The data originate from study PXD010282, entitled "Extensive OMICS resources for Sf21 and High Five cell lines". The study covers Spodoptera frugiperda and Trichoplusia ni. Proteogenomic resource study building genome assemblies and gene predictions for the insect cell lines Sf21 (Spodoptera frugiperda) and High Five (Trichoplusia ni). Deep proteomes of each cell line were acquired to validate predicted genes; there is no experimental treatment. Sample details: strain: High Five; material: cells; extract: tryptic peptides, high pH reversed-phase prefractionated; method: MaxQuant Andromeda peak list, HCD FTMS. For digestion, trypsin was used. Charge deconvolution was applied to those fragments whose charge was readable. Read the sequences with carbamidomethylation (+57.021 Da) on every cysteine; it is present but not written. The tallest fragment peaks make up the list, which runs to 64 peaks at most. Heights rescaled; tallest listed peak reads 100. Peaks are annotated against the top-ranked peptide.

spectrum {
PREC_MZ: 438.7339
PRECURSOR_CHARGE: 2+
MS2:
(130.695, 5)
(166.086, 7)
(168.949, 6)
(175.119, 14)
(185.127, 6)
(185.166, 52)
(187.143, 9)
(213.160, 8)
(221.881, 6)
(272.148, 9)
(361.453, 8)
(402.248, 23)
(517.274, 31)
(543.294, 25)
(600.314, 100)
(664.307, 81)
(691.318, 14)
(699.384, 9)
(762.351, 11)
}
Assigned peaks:
y1: 175.119
y3: 402.248
y4: 517.274
y5: 664.307
b2: 213.160
y5-CH4SO: 600.314
y6-CH4SO: 699.384
a2: 185.166
Match: LVM[+15.9949]DVQR (near certain)
Modifications: oxidation on M3; Chemical formula: C36H65N11O12S; Theoretical neutral mass: 875.4535 Da; Mass error: -0.3 ppm; Explained intensity: 75%; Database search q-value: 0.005; Measured neutral mass: 875.453 Da; Stretches of unproven order: L1-V2, V5-Q6